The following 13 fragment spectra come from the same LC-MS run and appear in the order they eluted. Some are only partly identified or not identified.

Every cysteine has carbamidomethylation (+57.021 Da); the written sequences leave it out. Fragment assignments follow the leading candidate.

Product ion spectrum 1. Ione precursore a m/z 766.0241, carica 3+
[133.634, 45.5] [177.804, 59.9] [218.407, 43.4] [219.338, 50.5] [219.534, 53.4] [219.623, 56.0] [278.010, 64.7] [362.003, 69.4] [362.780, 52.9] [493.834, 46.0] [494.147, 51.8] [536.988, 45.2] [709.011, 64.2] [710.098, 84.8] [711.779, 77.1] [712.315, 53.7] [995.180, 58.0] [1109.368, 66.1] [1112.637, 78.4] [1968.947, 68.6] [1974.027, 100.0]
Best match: no reliable match

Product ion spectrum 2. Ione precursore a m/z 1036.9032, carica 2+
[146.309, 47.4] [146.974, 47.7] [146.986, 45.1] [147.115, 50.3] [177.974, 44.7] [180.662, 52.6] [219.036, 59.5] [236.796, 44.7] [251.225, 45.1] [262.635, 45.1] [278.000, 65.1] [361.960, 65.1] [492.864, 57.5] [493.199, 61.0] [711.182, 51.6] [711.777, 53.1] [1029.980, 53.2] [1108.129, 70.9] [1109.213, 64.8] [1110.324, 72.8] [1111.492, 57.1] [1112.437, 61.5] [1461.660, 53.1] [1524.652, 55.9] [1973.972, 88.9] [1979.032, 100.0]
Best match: none found

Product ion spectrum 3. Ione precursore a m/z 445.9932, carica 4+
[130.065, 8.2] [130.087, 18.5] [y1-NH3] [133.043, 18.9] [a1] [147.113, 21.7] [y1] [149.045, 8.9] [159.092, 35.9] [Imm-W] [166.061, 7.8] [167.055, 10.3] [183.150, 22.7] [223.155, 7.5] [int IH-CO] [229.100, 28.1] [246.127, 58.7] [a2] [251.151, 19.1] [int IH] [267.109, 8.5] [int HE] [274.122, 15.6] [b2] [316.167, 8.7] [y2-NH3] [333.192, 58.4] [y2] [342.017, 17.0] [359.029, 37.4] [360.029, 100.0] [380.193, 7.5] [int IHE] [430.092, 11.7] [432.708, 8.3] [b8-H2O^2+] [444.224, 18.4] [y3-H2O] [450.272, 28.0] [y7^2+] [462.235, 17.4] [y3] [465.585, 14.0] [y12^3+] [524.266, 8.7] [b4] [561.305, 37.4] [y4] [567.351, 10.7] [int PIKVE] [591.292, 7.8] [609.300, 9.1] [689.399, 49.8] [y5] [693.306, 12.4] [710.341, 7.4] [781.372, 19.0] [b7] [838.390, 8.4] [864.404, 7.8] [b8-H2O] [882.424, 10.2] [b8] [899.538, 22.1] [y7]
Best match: CLIHEGATPIKVEWK [99%]

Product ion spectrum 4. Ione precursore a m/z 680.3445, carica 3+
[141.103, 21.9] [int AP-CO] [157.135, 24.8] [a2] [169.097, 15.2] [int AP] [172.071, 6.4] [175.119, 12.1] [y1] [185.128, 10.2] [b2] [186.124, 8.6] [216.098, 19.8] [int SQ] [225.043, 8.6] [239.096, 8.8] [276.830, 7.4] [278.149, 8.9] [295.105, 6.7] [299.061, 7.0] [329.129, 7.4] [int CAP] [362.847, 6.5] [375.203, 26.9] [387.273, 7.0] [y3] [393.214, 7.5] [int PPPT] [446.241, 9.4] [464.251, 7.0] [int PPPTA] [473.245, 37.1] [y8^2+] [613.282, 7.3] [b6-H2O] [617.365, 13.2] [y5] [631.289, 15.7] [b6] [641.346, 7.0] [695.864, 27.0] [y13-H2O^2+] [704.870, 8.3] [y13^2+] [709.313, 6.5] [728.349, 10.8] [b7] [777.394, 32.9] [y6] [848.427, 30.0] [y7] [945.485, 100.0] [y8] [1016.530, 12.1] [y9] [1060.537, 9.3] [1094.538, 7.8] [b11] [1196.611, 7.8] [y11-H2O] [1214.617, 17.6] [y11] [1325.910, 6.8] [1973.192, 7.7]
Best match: ALSQCAPPPTAPACTELVR [99%]

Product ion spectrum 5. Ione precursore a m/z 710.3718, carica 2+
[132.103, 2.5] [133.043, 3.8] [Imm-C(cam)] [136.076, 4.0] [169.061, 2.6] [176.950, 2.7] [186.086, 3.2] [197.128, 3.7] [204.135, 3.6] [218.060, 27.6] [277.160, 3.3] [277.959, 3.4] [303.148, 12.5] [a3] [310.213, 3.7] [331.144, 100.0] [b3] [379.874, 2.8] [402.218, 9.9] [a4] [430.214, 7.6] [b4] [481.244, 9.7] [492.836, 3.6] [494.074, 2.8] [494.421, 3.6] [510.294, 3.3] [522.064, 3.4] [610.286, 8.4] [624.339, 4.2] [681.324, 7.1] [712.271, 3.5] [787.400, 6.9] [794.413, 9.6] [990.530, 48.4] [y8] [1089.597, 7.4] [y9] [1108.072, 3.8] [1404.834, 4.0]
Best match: GLCVKGM[+15.9949]LCPLR [60%] or something unlisted [40%]

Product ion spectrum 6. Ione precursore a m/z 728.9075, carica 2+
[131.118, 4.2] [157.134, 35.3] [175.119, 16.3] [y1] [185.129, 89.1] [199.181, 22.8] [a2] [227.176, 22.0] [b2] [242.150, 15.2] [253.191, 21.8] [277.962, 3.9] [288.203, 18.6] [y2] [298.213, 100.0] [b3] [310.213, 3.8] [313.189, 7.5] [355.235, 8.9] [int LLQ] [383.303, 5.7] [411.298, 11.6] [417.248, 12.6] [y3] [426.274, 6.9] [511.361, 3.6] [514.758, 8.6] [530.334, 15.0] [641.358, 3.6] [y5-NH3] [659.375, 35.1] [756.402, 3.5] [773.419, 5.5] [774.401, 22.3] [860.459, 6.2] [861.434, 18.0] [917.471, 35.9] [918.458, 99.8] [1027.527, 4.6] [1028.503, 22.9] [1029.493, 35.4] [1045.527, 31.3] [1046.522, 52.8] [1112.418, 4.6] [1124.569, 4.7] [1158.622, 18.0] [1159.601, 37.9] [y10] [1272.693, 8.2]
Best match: ILAESDGLLQELR [40%] or something unlisted [60%]

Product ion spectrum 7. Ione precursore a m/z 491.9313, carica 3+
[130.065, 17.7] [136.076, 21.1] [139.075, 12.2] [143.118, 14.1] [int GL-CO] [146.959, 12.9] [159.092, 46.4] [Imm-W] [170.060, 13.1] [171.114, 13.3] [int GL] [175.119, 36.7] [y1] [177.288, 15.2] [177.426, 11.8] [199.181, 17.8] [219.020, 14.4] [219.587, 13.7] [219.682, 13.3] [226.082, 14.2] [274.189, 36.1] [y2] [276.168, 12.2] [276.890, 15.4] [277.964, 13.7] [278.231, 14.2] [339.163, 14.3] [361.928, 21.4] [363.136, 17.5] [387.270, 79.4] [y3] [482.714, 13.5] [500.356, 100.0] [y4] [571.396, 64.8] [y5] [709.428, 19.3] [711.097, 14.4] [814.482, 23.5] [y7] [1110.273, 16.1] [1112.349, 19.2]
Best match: SSWGLENEALIVR [99%]

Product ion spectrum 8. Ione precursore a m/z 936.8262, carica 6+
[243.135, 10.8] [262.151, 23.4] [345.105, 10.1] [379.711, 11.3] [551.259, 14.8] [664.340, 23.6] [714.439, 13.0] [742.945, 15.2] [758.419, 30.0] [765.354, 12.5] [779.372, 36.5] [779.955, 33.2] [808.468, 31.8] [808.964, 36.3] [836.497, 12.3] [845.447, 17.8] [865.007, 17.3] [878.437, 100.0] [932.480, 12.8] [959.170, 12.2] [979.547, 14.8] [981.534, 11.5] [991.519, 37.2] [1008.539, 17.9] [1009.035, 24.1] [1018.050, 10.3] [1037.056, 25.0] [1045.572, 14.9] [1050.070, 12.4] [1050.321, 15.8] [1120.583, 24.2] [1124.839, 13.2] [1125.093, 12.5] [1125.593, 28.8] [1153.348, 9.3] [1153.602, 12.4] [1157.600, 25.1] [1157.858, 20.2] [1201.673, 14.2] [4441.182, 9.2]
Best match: no peptide assigned

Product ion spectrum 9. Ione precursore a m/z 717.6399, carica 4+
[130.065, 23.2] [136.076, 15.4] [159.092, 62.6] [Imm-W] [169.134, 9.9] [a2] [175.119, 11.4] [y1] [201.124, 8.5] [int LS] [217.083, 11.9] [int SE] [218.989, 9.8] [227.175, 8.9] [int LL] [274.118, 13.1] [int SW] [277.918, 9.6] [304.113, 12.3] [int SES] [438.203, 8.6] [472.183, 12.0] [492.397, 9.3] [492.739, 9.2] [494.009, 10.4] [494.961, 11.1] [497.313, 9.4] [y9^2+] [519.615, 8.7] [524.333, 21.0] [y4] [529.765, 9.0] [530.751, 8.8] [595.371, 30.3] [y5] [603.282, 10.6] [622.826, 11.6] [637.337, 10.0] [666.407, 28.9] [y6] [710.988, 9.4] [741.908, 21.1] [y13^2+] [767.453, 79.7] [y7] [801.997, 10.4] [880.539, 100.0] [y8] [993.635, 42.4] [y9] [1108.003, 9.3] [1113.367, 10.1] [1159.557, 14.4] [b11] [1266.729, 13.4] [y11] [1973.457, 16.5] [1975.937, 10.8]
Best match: VPNDKWFGSGALLSESWILTAAHVLR [90%]

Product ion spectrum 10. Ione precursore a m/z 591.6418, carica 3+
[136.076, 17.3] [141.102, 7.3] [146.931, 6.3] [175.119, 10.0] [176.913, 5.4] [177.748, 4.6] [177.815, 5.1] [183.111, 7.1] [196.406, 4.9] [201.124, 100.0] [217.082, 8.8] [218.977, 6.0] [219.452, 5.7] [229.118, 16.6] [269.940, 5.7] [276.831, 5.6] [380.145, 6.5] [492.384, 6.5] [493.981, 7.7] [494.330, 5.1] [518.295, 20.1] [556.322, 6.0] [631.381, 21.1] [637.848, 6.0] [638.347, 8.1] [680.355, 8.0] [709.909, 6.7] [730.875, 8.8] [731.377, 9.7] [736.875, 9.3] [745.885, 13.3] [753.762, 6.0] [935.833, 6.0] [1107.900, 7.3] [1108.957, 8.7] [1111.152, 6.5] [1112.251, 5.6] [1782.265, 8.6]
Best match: none found

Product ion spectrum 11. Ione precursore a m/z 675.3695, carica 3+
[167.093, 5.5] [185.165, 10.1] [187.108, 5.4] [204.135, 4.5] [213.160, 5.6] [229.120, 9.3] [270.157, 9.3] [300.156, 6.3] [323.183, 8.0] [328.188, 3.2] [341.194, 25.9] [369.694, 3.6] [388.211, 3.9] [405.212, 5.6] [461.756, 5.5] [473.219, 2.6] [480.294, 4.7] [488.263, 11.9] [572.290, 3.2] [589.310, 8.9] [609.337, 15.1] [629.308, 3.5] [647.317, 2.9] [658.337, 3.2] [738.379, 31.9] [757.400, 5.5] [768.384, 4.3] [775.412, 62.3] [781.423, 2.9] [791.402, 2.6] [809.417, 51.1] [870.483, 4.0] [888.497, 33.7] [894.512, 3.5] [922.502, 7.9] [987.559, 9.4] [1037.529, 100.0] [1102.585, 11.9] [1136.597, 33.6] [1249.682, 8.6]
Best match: unknown

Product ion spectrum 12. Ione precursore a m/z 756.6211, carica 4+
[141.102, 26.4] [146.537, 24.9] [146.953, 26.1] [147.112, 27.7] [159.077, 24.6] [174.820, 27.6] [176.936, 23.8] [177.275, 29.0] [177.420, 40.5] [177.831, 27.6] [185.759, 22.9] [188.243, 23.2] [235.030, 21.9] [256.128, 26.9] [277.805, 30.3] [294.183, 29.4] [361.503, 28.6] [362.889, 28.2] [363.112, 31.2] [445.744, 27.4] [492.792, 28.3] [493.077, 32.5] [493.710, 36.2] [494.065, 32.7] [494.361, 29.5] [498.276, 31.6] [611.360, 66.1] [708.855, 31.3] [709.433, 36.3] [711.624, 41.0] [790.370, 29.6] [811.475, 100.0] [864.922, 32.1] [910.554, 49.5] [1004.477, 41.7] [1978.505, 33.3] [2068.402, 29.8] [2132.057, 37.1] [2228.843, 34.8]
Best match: none found

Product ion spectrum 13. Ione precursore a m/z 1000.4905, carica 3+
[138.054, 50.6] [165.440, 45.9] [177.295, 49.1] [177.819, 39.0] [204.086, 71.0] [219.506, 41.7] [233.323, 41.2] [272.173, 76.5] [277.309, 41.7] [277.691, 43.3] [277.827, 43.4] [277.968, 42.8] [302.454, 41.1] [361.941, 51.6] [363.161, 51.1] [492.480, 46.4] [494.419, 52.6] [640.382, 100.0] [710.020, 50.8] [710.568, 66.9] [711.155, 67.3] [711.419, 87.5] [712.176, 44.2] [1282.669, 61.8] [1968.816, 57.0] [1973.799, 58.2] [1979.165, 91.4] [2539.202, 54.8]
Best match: unidentified

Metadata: The sample is from Mus musculus. Proteins were proteolysed with trypsin. Mass spectrometer: Q Exactive. Fragmentation method: HCD.